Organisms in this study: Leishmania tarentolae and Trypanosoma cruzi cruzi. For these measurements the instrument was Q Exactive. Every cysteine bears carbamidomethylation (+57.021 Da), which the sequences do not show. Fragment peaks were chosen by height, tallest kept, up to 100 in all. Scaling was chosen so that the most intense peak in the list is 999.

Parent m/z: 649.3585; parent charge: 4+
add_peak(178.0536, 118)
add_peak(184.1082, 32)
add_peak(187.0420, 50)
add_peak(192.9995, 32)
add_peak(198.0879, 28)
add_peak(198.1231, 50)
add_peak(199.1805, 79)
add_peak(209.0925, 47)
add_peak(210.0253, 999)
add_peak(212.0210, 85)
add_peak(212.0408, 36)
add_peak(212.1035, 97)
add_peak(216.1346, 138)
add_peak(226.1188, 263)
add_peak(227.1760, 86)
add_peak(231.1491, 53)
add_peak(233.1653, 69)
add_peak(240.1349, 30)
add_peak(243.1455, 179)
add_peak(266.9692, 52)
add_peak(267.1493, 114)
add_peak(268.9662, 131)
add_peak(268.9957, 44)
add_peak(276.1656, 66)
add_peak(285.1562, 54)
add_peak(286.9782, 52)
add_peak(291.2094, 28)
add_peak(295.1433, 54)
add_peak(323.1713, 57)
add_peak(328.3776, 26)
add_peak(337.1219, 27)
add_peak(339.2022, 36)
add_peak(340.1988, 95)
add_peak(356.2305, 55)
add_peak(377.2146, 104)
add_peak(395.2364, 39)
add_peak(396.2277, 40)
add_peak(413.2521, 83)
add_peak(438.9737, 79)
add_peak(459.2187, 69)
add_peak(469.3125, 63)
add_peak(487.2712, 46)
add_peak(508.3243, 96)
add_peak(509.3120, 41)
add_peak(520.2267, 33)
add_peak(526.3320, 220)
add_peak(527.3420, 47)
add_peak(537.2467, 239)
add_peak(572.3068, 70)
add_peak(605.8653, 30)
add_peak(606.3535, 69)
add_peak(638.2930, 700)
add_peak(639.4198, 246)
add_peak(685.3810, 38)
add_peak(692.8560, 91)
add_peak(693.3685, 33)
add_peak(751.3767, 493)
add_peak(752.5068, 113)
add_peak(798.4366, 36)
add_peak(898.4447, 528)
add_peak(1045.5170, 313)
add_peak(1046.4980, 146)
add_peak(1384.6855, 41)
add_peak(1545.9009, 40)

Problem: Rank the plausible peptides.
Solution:
#1 GLNKLILSKQDPNKFFITCTTR, near certain

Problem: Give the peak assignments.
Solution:
  276.1656 y2
  377.2146 y3
  537.2467 y4
  638.2930 y5
  751.3767 y6
  898.4447 y7
  1045.5170 y8
  1384.6855 y11
  692.8560 y11++
  285.1562 b3
  413.2521 b4
  526.3320 b5
  639.4198 b6
  752.5068 b7
  605.8653 b11++
  520.2267 y4-NH3
  267.1493 b3-H2O
  395.2364 b4-H2O
  396.2277 b4-NH3
  198.1231 b4-H2O++
  508.3243 b5-H2O
  509.3120 b5-NH3
  184.1082 internal PN-CO
  199.1805 internal LI-CO
  212.1035 internal PN
  216.1346 internal SK
  227.1760 internal LI
  243.1455 internal NK
  295.1433 internal FF
  340.1988 internal PNK
  356.2305 internal LNK
  459.2187 internal SKQD
  469.3125 internal LNKL
  487.2712 internal PNKF
  527.3420 b5 isotope
  693.3685 y11++ isotope

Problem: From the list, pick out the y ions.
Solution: y2, y3, y4, y5, y6, y7, y8 and y11.